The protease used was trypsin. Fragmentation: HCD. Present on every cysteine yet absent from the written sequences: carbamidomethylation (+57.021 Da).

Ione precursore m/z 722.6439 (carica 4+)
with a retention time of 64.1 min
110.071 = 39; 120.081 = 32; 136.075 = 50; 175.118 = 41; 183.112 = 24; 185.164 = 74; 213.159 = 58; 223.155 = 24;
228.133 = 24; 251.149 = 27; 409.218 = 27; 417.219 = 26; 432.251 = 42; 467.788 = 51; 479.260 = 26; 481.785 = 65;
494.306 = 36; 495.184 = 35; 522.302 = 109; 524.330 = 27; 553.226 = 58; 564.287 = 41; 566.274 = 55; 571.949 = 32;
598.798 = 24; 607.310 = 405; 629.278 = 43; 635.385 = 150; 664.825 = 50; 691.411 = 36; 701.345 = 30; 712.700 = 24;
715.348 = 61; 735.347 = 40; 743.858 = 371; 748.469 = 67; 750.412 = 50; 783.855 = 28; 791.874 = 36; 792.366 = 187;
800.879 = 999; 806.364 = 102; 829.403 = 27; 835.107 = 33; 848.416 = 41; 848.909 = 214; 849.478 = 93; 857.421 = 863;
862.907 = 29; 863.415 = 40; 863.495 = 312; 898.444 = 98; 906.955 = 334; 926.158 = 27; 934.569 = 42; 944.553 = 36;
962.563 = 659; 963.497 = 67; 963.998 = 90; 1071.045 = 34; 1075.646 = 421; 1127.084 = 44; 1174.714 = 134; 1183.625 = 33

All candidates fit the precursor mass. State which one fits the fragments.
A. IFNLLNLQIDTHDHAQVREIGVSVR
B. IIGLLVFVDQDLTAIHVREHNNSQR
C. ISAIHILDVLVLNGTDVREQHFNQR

C
Matching the b and y ions to the spectrum gives 1 for A, 1 for B and 26 for C.

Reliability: firm, 99%
Ion assignments:
* 175.118 = y1
* 417.219 = y3
* 564.287 = y4
* 701.345 = y5
* 829.403 = y6
* 607.310 = y9²⁺
* 664.825 = y10²⁺
* 715.348 = y11²⁺
* 743.858 = y12²⁺
* 800.879 = y13²⁺
* 857.421 = y14²⁺
* 571.949 = y14³⁺
* 906.955 = y15²⁺
* 963.497 = y16²⁺
* 1127.084 = y19²⁺
* 1183.625 = y20²⁺
* 835.107 = y21³⁺
* 522.302 = b5
* 635.385 = b6
* 748.469 = b7
* 863.495 = b8
* 432.251 = b8²⁺
* 962.563 = b9
* 481.785 = b9²⁺
* 1075.646 = b10
* 1174.714 = b11
* 598.798 = y9-NH3²⁺
* 735.347 = y12-NH3²⁺
* 791.874 = y13-H2O²⁺
* 792.366 = y13-NH3²⁺
* 848.416 = y14-H2O²⁺
* 848.909 = y14-NH3²⁺
* 898.444 = y15-NH3²⁺
* 183.112 = b2-H2O
* 944.553 = b9-H2O
* 494.306 = a5
* 934.569 = a9
* 185.164 = internal VL-CO
* 213.159 = internal VL
* 223.155 = internal IH-CO
* 228.133 = internal LN
* 251.149 = internal IH
* 409.218 = internal SAIH
* 479.260 = internal HILD
* 110.071 = immonium H
* 120.081 = immonium F
* 963.998 = y16²⁺ M+1